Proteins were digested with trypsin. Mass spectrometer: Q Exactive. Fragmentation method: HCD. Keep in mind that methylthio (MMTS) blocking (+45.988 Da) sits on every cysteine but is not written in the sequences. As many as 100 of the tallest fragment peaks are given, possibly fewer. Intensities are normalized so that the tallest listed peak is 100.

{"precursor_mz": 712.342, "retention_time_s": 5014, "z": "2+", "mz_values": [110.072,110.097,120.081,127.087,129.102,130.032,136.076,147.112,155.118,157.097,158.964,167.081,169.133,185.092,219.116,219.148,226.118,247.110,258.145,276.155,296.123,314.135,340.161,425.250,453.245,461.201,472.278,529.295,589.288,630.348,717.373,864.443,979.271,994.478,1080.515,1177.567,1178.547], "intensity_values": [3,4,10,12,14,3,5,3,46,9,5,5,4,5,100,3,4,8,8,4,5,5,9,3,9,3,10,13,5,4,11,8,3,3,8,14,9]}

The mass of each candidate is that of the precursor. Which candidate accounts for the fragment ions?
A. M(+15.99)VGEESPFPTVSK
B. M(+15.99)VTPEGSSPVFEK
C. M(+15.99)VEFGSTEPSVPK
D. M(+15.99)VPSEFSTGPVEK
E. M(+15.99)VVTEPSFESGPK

D, i.e. M(+15.99)VPSEFSTGPVEK.

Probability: 0.99
Fragment assignments: {"y1 +K": 147.112, "y2 +E": 276.155, "y4 +PV": 472.278, "y5 +G": 529.295, "y6 +T": 630.348, "y7 +S": 717.373, "y8 +F": 864.443, "y10 +SE": 1080.515, "y11 +P": 1177.567, "y11++": 589.288, "b2 +M(+15.99)V": 247.110, "y1-H2O": 129.102, "y2-H2O": 258.145, "a2": 219.116, "PS-CO internal": 157.097, "PS-H2O internal": 167.081, "PS internal": 185.092, "PSE-H2O internal": 296.123, "PSE internal": 314.135, "PSEF internal": 461.201, "Imm-F": 120.081}